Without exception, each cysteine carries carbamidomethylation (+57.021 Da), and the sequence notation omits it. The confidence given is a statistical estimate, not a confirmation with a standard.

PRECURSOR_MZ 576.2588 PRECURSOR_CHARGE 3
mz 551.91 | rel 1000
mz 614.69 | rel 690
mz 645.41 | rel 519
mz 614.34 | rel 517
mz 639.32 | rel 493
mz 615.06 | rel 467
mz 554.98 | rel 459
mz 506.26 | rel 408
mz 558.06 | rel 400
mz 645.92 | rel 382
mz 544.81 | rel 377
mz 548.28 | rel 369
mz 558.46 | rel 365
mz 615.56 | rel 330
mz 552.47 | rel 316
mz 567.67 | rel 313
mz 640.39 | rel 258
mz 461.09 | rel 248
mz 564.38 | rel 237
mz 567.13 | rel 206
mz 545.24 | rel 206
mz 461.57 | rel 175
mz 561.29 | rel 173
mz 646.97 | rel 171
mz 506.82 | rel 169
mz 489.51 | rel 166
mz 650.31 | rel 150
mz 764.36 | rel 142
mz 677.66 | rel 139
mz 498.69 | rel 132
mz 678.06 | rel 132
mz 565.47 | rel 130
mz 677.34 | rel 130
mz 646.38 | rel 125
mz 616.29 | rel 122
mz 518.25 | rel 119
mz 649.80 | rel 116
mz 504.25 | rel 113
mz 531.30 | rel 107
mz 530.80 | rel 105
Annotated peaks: 544.81 b10(2+), 552.47 y4, 564.38 y9(2+), 639.32 y5, 640.39 y5 iso1, 649.80 y11(2+)
Rank 1: SLDIGNQM(+15.99)NVSEEM(+15.99)K (prob. 0.90)
From protein: SCY1-like protein 2 (SCYL2, Q6P3W7)
Protein's organism: Homo sapiens
Order not fixed by the main ion series: S1-I4, G5-N6, Q7-V10, E12-K15

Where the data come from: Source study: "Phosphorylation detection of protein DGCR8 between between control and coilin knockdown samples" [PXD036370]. Sample origin: Homo sapiens. Experimental condition: material: DGCR8 protein gel band; genotype: control; extract: in-gel tryptic digest. Proteolysis was carried out with trypsin. Run on Orbitrap Fusion, fragmented with CID. Fragment tolerance: 0.5 m/z.